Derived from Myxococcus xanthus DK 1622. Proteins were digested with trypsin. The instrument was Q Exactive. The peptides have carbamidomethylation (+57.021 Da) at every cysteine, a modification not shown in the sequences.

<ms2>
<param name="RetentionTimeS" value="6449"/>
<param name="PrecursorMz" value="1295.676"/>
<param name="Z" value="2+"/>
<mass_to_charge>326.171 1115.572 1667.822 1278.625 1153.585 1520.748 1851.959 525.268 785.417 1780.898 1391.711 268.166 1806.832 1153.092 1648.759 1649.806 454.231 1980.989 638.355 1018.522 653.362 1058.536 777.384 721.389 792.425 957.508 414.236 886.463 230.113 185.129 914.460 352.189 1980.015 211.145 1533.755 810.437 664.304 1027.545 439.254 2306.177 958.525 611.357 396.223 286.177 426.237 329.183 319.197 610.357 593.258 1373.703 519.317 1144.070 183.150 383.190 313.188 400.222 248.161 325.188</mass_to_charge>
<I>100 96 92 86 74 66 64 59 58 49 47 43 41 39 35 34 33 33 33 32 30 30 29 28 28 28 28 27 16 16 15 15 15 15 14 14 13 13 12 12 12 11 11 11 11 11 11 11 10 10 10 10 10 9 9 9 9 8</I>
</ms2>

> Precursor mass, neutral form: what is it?
M = (m/z − 1.00728) × 2 = 2589.337 Da.

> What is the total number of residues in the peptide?
It contains 25 residues.

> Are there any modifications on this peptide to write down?
The answer is no.

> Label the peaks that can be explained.
mz,ion
183.150,internal LP-28
185.129,internal AL
211.145,internal LP
230.113,internal GTA
248.161,y2
268.166,b3-18
286.177,b3
313.188,internal GAAL
319.197,y3
326.171,internal PLD
439.254,internal LPLD
454.231,internal PLDGA
519.317,y5
525.268,internal PLDGAA
721.389,b8-18
785.417,y7
792.425,b9-18
810.437,b9
886.463,y8
957.508,y9
1058.536,y10
1115.572,y11
1144.070,y22-18^2
1153.092,y22^2
1153.585,y22^2 isotope
1278.625,y12
1373.703,y13-18
1391.711,y13
1520.748,y14
1649.806,y15-18
1667.822,y15
1780.898,y16
1851.959,y17
1980.015,y19

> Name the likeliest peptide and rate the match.
ATLPLDGAALFELYGTATHESLATK
Posterior probability: 99%
Runners-up: none

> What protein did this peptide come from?
Non-ribosomal peptide synthetase/polyketide synthase (MXAN_3779, Q1D5W2), residues 6561 to 6585.